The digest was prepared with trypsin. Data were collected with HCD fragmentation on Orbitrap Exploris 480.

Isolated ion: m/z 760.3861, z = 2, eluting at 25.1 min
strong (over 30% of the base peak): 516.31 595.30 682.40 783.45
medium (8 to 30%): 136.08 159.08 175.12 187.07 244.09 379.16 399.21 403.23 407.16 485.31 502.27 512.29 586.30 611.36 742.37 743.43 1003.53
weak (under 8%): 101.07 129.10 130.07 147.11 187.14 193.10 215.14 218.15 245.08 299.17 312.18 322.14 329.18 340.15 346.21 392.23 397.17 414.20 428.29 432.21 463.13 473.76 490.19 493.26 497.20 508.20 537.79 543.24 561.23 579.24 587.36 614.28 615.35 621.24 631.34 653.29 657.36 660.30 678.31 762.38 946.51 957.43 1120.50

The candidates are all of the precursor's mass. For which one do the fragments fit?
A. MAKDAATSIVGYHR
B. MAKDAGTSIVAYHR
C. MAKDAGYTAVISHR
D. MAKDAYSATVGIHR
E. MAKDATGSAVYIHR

Which one? C, MAKDAGYTAVISHR.

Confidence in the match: 0.99
Peak assignments: y1 at 175.12, y2 at 312.18, y3 at 399.21, y4 at 512.29, y5 at 611.36, y6 at 682.40, y7 at 783.45, y7^2 at 392.23, y8 at 946.51, y8^2 at 473.76, y9 at 1003.53, y9^2 at 502.27, y10^2 at 537.79, y11^2 at 595.30, y9-18^2 at 493.26, y11-18^2 at 586.30, int. DA-28 at 159.08, int. DA at 187.07, int. DAG at 244.09, int. GYT at 322.14, int. DAGY at 407.16, immonium Y at 136.08